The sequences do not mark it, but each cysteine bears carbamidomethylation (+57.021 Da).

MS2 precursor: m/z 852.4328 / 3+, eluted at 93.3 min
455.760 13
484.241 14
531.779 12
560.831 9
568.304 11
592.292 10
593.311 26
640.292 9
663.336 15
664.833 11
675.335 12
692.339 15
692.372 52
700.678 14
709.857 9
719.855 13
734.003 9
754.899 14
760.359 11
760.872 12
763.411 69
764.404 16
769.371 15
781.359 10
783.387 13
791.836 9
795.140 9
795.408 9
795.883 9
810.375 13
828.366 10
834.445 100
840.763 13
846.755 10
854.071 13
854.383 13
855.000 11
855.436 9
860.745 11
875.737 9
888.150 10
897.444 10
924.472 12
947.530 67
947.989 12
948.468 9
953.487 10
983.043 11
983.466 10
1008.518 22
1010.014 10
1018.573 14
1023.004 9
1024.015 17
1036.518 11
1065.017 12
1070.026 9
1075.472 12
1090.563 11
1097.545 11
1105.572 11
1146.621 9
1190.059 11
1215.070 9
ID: YFTKPPLDQMQSTAIAAVEAAFR (90%)
Chemical formula: C116H179N29O34S
Theoretical neutral mass: 2554.2890 Da
Explained intensity: 43%
Bonds covered: 9 of 22
Precursor neutral mass: 2554.277 Da
Residues whose order the peaks leave open: Y1-K4, P5-Q9, M10-Q11, S12-T13, E19-R23
Matched peaks: 593.311 [y5+], 675.335 [b11++], 692.372 [y6+], 760.359 [b13-H2O++], 760.872 [b13-NH3++], 763.411 [y7+], 769.371 [b13++], 795.883 [b14-H2O++], 834.445 [y8+], 846.755 [prec-NH3+++], 947.530 [y9+], 1008.518 [y19++], 1018.573 [y10+], 1090.563 [b9+]

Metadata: Organism of origin: Adineta vaga. Peptides were produced with trypsin as the protease. The data come from timsTOF Pro.